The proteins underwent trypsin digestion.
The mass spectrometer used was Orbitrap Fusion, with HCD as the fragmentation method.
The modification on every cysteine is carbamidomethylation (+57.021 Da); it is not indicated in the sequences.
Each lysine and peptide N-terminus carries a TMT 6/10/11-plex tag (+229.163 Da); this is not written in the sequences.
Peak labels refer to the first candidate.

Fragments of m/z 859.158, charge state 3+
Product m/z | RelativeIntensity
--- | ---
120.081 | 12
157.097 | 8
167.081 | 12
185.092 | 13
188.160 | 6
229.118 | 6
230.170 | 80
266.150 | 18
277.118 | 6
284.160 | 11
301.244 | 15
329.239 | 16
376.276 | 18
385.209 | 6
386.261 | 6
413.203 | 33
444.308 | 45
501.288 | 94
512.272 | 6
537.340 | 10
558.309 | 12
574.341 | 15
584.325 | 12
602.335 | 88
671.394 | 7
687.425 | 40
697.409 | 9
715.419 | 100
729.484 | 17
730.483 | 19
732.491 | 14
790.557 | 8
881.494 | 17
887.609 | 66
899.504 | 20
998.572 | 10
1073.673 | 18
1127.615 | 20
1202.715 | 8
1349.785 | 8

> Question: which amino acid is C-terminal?
Lysine, symbol K.

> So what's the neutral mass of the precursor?
The value is 2574.452 Da, the product of (m/z − 1.00728) and 3.

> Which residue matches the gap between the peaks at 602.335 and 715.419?
With a residue mass of 113.084, leucine or isoleucine (L/I) matches the gap of 113.084.

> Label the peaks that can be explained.
imm. F = 120.08, int. PS-CO = 157.10, int. PS-H2O = 167.08, int. PS = 185.09, int. VE = 229.12, whole tag = 230.17, int. PSV-H2O = 266.15, int. FE = 277.12, int. PSV = 284.16, a1 = 301.24, b1 = 329.24, y1 = 376.28, b2 = 386.26, int. PSVE = 413.20, y4++ = 444.31, b3 = 501.29, int. PSVEV = 512.27, y6++ = 537.34, a4 = 574.34, b4-H2O = 584.33, b4 = 602.34, a5 = 687.43, b5-H2O = 697.41, b5 = 715.42, y3 = 790.56, b7-H2O = 881.49, y4 = 887.61, b7 = 899.50, b8 = 998.57, y6 = 1073.67, b9 = 1127.62, y7 = 1202.72, y8 = 1349.79

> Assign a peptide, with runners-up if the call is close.
VGDTIPSVEVFEGEPGKK
Probability: 99%

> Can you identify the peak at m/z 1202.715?
Peak m/z 1202.715 -> y7: the last 7 residues (EGEPGKK), charge 1+.

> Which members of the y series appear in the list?
y1, y3, y4, y6, y7 and y8.

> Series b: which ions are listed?
b1, b2, b3, b4, b5, b7, b8 and b9.

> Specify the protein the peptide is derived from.
Peroxiredoxin-5, mitochondrial (Prdx5, Q9R063), residues 57 to 74.